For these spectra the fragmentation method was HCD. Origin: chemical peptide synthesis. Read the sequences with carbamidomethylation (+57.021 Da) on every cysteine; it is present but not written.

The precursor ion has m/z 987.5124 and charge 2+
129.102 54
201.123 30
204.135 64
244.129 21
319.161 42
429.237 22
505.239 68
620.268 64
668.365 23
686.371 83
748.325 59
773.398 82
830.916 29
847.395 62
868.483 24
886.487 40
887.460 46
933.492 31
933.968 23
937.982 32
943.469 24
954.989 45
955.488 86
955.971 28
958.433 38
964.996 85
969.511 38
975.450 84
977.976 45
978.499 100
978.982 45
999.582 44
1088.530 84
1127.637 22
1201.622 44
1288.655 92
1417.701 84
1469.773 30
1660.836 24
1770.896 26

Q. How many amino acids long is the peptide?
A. The peptide has 17 residues.

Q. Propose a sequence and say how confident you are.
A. VTLDKESLIQVQDWDGK
How sure: almost certain

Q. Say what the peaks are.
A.
* 129.102 = y1-H2O
* 201.123 = b2
* 204.135 = y2
* 244.129 = int. DK
* 319.161 = y3
* 429.237 = b4
* 505.239 = y4
* 620.268 = y5
* 668.365 = b6-H2O
* 686.371 = b6
* 748.325 = y6
* 773.398 = b7
* 830.916 = y14(2+)
* 847.395 = y7
* 868.483 = b8-H2O
* 886.487 = b8
* 887.460 = y15(2+)
* 937.982 = y16(2+)
* 958.433 = y8-NH3
* 975.450 = y8
* 978.499 = precursor-H2O(2+)
* 978.982 = precursor-NH3(2+)
* 999.582 = b9
* 1088.530 = y9
* 1127.637 = b10
* 1201.622 = y10
* 1288.655 = y11
* 1417.701 = y12
* 1469.773 = b13
* 1660.836 = y14
* 1770.896 = b15

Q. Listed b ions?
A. b2, b4, b6, b7, b8, b9, b10, b13 and b15.